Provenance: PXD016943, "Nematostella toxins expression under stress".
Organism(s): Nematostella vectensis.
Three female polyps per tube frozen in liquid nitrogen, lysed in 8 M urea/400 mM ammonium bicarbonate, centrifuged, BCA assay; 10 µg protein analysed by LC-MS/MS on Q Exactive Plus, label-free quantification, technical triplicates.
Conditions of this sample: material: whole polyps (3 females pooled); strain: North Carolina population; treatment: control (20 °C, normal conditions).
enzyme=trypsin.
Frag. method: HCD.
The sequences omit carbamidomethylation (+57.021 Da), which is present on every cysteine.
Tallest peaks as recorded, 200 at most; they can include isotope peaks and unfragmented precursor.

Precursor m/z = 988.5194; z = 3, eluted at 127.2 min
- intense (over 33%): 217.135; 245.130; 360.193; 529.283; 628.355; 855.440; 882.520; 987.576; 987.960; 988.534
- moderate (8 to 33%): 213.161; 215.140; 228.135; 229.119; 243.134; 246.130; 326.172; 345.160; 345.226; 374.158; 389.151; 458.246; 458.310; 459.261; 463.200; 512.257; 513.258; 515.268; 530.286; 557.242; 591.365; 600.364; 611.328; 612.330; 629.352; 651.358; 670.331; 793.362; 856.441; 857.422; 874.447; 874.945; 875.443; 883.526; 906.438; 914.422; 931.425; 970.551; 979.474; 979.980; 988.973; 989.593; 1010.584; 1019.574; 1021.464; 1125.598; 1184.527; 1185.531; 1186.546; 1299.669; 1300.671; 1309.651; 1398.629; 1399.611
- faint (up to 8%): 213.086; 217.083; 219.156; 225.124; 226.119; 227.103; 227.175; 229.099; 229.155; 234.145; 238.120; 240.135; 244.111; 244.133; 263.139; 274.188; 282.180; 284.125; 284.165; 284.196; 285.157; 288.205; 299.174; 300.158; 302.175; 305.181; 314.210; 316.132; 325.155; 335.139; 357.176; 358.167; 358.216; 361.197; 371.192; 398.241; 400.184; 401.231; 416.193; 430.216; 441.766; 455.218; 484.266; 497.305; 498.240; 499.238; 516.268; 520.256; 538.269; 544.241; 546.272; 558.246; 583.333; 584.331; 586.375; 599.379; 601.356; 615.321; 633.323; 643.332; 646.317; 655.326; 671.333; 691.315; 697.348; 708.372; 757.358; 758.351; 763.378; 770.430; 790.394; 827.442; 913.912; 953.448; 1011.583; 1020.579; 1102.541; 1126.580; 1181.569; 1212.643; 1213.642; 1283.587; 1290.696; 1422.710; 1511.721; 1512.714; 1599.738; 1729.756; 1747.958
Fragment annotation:
274.188	y2
345.226	y3
458.310	y4
586.375	y5
882.520	y8
441.766	y8^2+
1010.584	y9
1125.598	y10
1212.643	y11
1299.669	y12
538.269	b5
651.358	b6
326.172	b6^2+
708.372	b7
855.440	b8
1309.651	b12
655.326	b12^2+
1422.710	b13
520.256	b5-H2O
646.317	b12-H2O^2+
827.442	a8
284.196	IAV internal
455.218	PEVE internal
697.348	PEVELE internal
856.441	b8 iso1
883.526	y8 iso1
1011.583	y9 iso1
1213.642	y11 iso1
1300.671	y12 iso1
Top candidate: HDVSVLGFPEVELELSSDQPQAQIAVR
P(correct): 0.99
Modified residues: none
Molecular formula: C130H207N35O44
Calculated mass: 2962.5036 Da
Error: +11.0 ppm
Matched intensity: 19%
Bond coverage: 15 of 26
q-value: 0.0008
Protein: Xaa-Pro dipeptidyl-peptidase C-terminal domain-containing protein (NEMVEDRAFT_v1g136834, A7SXL0)
Residues: 420-446
Taxon: Nematostella vectensis
Neutral mass: 2962.536 Da
Residues the ladder does not order: H1-V5, P9-E12, E14-L15, P20-A22, V26-R27